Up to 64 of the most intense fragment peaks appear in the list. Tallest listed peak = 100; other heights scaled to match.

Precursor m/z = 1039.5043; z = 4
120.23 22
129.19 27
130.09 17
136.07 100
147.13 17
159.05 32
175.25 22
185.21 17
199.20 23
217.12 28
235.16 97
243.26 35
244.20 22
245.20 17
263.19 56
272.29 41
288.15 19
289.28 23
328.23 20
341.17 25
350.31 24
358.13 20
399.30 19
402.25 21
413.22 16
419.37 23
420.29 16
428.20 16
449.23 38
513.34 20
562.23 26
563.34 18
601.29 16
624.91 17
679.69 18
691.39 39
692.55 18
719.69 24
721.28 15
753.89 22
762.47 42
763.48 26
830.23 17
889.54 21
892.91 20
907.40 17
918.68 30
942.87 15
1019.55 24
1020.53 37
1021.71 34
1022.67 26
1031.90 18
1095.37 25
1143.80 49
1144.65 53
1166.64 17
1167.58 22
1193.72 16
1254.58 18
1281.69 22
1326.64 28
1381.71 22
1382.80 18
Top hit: VYADIVINHNSGGQSEANPFTGTNTWTNFTGVASGKFPR
Estimated confidence: 0.90
Theoretical neutral mass: 4153.9882 Da | Precursor error: -0.0 ppm | Protein: Putative alpha amylase (NU08_1190, A0A444W0V6) | Order not fixed by the main ion series: V1-Y2, A3-D4, V6-H9, N10-N18, F20-W26, T27-N28, G31-V32, S34-K36
Annotation: {"imm(F)": 120.23, "imm(Y)": 136.07, "imm(W)": 159.05, "y1": 175.25, "a2": 235.16, "b2": 263.19, "y2": 272.29, "y3-NH3": 402.25, "y3": 419.37, "b4": 449.23, "b9^2": 513.34, "b5": 562.23, "y6": 691.39, "y6+i": 692.55, "y7": 762.47, "y7+i": 763.48, "y9": 918.68, "y10": 1019.55, "y20^2": 1095.37, "y21^2": 1143.80, "y11": 1166.64, "y13": 1381.71, "y13+i": 1382.80}

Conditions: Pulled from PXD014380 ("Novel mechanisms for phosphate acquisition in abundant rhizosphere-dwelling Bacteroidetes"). The sample was sourced from Flavobacterium sp. 316. The sample: strain: DSM2064 (UW101); treatment: phosphate replete; dose: 1.4 mM KH2PO4; medium: Minimal A medium with glucose. Proteolysis: trypsin. Data were collected on Orbitrap Fusion ETD. Fragment masses are of low resolution, good to about 0.5 m/z.